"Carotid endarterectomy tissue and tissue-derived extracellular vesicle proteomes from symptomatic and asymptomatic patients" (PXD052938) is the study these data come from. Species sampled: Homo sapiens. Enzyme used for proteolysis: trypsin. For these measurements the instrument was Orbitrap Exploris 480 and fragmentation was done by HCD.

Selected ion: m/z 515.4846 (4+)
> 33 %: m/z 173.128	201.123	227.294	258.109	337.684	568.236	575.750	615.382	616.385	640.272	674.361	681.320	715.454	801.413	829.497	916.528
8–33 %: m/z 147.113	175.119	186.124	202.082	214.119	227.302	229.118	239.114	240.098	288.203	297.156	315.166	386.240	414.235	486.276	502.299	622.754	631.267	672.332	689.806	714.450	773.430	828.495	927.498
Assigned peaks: [(175.12, "y1"), (288.20, "y2"), (575.75, "y9^2+"), (640.27, "y10^2+"), (689.81, "y11^2+"), (239.11, "b2"), (568.24, "b5"), (681.32, "b6"), (631.27, "y10-H2O^2+")]
Proposed peptide: THEAEIVEGEN[Deamidated]HTYC[Carbamidomethyl]IR (40%)